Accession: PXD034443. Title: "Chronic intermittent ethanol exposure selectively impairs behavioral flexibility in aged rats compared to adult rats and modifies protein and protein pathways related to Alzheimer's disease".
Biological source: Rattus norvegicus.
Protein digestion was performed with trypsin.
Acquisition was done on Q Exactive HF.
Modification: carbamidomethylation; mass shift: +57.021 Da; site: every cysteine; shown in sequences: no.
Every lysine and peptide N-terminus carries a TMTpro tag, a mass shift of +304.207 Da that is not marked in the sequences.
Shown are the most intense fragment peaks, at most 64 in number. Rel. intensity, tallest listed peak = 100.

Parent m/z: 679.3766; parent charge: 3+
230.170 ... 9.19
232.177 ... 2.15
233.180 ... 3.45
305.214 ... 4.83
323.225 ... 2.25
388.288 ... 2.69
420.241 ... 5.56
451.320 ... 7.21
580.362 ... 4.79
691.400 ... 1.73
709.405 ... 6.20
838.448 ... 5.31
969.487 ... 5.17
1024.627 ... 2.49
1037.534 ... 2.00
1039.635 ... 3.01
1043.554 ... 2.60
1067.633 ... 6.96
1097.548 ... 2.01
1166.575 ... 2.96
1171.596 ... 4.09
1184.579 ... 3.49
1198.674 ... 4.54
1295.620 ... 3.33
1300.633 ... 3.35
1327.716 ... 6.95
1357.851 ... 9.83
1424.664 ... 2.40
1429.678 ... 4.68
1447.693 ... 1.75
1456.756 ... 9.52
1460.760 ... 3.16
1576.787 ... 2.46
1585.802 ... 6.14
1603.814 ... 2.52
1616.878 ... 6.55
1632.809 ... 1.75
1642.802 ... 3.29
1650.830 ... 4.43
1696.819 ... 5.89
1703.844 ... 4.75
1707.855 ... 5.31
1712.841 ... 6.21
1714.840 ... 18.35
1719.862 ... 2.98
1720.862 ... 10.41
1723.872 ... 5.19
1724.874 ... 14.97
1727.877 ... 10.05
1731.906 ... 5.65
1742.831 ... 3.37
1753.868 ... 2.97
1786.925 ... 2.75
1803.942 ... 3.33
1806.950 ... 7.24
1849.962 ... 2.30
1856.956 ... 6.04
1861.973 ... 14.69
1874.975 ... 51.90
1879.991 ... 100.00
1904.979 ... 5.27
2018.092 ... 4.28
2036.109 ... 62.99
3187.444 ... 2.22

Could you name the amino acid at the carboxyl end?
Lysine, K.

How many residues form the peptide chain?
Number of residues: 9.

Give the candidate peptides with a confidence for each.
DKSQMEEEK (confidence 99%)

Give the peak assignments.
451.320 is y1, 580.362 is y2, 709.405 is y3, 838.448 is y4, 969.487 is y5, 1097.548 is y6, 1184.579 is y7, 1616.878 is y8, 420.241 is b1, 1067.633 is b4, 1198.674 is b5, 1327.716 is b6, 1456.756 is b7, 1585.802 is b8, 691.400 is y3-H2O, 1166.575 is y7-H2O, 1039.635 is a4, 2036.109 is p, 305.214 is tag ion

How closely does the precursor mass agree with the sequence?
The m/z calculates to 679.3765, so the error is +0.1 ppm.

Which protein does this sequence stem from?
1-phosphatidylinositol 4,5-bisphosphate phosphodiesterase beta-1 (Plcb1, P10687), residues 1087 to 1095.

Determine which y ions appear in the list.
y1, y2, y3, y4, y5, y6, y7 and y8.

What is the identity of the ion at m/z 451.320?
The ion y1 gives the peak at m/z 451.320; it corresponds to the last residue (K), charge 1+.